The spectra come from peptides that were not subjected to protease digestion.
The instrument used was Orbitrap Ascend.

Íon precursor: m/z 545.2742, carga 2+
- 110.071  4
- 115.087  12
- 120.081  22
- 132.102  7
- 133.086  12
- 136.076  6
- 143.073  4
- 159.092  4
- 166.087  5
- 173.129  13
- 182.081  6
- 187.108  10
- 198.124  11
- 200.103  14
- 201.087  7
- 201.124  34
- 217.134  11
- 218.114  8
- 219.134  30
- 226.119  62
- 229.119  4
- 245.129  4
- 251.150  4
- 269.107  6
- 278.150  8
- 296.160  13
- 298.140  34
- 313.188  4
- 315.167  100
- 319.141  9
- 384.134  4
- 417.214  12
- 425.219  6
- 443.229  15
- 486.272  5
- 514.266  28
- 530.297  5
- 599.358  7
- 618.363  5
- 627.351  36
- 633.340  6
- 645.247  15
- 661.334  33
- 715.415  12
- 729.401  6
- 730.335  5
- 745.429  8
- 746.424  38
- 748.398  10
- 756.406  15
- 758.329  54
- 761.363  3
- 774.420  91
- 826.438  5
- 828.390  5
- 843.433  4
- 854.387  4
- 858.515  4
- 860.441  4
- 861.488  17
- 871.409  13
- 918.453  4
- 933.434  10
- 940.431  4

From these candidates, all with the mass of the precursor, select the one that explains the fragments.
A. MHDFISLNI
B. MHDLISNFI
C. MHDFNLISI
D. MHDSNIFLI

The answer is C. Looking at matched b and y ions, we get 3 for A, 3 for B, 7 for C and 3 for D.

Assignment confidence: 0.99
Annotated peaks: 110.071 (imm. H) | 120.081 (imm. F) | 132.102 (y1) | 201.124 (y2-H2O) | 219.134 (y2) | 269.107 (b2) | 384.134 (b3) | 645.247 (b5) | 730.335 (a6) | 758.329 (b6) | 854.387 (b7-NH3) | 871.409 (b7) | 940.431 (b8-H2O)